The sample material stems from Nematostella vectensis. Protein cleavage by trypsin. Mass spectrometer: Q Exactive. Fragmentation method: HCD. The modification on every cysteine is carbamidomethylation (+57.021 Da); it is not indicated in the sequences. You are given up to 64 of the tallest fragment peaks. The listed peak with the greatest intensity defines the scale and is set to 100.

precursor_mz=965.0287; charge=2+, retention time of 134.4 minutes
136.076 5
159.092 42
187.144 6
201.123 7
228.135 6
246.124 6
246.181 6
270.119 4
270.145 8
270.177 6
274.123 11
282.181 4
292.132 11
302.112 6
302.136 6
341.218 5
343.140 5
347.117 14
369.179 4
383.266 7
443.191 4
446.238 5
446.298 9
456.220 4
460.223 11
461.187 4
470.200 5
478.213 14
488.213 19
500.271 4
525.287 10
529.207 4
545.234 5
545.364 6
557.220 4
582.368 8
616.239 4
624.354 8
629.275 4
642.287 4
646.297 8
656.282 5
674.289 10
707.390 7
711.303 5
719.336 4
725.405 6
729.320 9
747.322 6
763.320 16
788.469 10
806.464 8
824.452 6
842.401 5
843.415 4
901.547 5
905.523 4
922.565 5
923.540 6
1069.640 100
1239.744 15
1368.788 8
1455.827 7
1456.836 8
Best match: LSSWSEGIPALGWVTVVK [high, 99%]
PTMs: none; Chemical formula: C91H141N21O25; Calculated mass: 1928.0407 Da; Share of listed intensity explained: 48%; Bond coverage: 11 of 17; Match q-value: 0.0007; Source protein: Adenylyl cyclase-associated protein (NEMVEDRAFT_v1g161560, A7RQH5); Organism: Nematostella vectensis; Residues the ladder does not order: L1-S2, S3-W4, P9-A10, G12-W13, T15-V16, V17-K18
Interpreted peaks: 159.092 is W immonium; 201.123 is b2; 246.181 is y2; 270.145 is b3-H2O; 282.181 is IPA internal; 446.298 is y4; 456.220 is b4-H2O; 545.364 is y5; 624.354 is PALGWV internal; 719.336 is a7; 729.320 is b7-H2O; 747.322 is b7; 788.469 is y7; 842.401 is b8-H2O; 901.547 is y8; 1069.640 is y10; 1239.744 is y12; 1368.788 is y13; 1455.827 is y14; 1456.836 is y14 iso1